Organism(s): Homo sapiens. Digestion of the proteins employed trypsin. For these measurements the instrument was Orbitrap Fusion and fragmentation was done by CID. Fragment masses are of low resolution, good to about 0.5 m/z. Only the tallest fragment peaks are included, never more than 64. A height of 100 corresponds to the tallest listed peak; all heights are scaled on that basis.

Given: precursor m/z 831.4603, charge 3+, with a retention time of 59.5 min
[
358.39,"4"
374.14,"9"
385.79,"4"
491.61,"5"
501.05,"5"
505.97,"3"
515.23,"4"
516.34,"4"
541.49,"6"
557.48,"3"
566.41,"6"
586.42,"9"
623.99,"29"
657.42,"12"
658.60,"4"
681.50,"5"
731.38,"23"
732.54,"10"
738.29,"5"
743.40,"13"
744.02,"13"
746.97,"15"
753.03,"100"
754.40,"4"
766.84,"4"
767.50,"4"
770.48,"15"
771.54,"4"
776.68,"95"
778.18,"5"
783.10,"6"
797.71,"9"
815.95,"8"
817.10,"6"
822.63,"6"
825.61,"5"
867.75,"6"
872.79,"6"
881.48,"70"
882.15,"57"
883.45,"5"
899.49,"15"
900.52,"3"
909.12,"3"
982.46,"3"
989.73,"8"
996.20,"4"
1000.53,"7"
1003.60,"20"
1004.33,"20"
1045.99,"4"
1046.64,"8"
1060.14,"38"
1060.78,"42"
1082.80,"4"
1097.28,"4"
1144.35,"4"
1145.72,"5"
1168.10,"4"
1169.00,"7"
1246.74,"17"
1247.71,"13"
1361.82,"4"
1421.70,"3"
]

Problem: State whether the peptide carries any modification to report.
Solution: Yes, the peptide is modified: a TMT 6/10/11-plex tag on the N-terminus and a TMT 6/10/11-plex tag on K13.

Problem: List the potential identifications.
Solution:
- (tmt)-ATLAALETMDTGK(tmt)PFLHAF | 99%

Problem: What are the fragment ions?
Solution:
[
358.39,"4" unassigned
374.14,"9" y3
385.79,"4" unassigned
491.61,"5" unassigned
501.05,"5" unassigned
505.97,"3" unassigned
515.23,"4" b3
516.34,"4" unassigned
541.49,"6" unassigned
557.48,"3" unassigned
566.41,"6" b9 2+
586.42,"9" b4
623.99,"29" y9 2+ or b10 2+
657.42,"12" b5
658.60,"4" b5 13C
681.50,"5" y10 2+
731.38,"23" y6
732.54,"10" y6 13C
738.29,"5" unassigned
743.40,"13" unassigned
744.02,"13" unassigned
746.97,"15" y11 2+
753.03,"100" b17 3+
754.40,"4" unassigned
766.84,"4" unassigned
767.50,"4" unassigned
770.48,"15" b6
771.54,"4" b6 13C
776.68,"95" b18 3+
778.18,"5" unassigned
783.10,"6" unassigned
797.71,"9" y12 2+
815.95,"8" unassigned
817.10,"6" unassigned
822.63,"6" unassigned
825.61,"5" unassigned
867.75,"6" unassigned
872.79,"6" unassigned
881.48,"70" b13 2+ or b7-H2O
882.15,"57" unassigned
883.45,"5" unassigned
899.49,"15" b7
900.52,"3" b7 13C
909.12,"3" unassigned
982.46,"3" unassigned
989.73,"8" y16 2+
996.20,"4" unassigned
1000.53,"7" b8
1003.60,"20" b15 2+
1004.33,"20" unassigned
1045.99,"4" y17 2+
1046.64,"8" unassigned
1060.14,"38" b16 2+
1060.78,"42" unassigned
1082.80,"4" unassigned
1097.28,"4" unassigned
1144.35,"4" unassigned
1145.72,"5" y8
1168.10,"4" unassigned
1169.00,"7" unassigned
1246.74,"17" y9 or b10
1247.71,"13" unassigned
1361.82,"4" y10
1421.70,"3" unassigned
]

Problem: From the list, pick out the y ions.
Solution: y3, y6, y8, y10, y11, y12, y16 and y17.